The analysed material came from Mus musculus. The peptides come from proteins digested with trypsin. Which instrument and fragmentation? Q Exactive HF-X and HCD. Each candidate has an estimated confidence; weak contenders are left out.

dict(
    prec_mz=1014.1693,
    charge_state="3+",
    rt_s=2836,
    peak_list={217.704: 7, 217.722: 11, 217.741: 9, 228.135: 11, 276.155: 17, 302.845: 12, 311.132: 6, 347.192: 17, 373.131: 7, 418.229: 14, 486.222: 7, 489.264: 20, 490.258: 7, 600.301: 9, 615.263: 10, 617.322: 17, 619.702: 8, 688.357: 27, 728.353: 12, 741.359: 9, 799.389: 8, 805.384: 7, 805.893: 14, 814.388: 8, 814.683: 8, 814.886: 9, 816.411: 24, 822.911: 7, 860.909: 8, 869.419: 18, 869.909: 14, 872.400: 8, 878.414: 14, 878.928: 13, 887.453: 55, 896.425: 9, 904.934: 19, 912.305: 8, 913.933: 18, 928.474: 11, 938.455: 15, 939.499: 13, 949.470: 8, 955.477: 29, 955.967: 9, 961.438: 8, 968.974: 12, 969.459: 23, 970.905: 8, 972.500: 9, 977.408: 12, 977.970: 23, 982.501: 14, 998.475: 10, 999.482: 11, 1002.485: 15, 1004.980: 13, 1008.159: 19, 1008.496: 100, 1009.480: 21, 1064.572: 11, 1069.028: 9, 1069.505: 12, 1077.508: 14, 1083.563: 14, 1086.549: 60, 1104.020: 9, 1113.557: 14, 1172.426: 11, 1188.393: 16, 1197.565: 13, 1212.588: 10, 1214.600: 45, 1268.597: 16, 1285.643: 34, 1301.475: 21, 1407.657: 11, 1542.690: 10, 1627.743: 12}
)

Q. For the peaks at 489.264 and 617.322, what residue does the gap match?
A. Taking the difference yields 128.058, in agreement with glutamine (Q), residue mass 128.059.

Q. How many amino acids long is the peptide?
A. It contains 28 residues.

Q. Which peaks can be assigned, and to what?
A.
276.155 → y2 +EK
347.192 → y3 +A
418.229 → y4 +A
489.264 → y5 +A
617.322 → y6 +Q
688.357 → y7 +A
816.411 → y8 +Q
887.453 → y9 +A
1086.549 → y11 +AQ
1214.600 → y12 +Q
1285.643 → y13 +A
228.135 → b2 +QV
486.222 → b4 +EE
955.477 → b8
1083.563 → b9 +K
814.388 → b14 2+
878.414 → b15 2+ +Q
913.933 → b16 2+ +A
977.970 → b17 2+ +Q
1077.508 → b19 2+ +AQ
1212.588 → b22 2+ +AQA
600.301 → y6-NH3
799.389 → y8-NH3
998.475 → y10-NH3
1069.505 → y11-NH3
1197.565 → y12-NH3
1268.597 → y13-NH3
938.455 → b8-NH3
741.359 → b13-NH3 2+
805.384 → b14-H2O 2+
805.893 → b14-NH3 2+
869.419 → b15-H2O 2+
869.909 → b15-NH3 2+
904.934 → b16-H2O 2+
968.974 → b17-H2O 2+
969.459 → b17-NH3 2+
1004.980 → b18-NH3 2+
1069.028 → b19-NH3 2+
1104.020 → b20-H2O 2+
1008.159 → precursor-H2O 3+
1008.496 → precursor-NH3 3+
814.886 → b14 2+ iso1
999.482 → y10-NH3 iso1

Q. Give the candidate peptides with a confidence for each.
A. QVEEAERLKQSAEEQAQAQAQAQAAAEK
Posterior probability: 0.99
Alternatives: n/a

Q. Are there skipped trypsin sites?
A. Count: 2. Location: after R7 and K9.

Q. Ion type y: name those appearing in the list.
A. y2, y3, y4, y5, y6, y7, y8, y9, y11, y12 and y13.

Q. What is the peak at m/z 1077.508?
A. m/z 1077.508 is labelled b19 2+, which refers to the first 19 residues (QVEEAERLKQSAEEQAQAQ), charge 2+.

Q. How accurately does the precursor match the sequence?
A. A theoretical m/z of 1014.1692 puts the error at +0.1 ppm.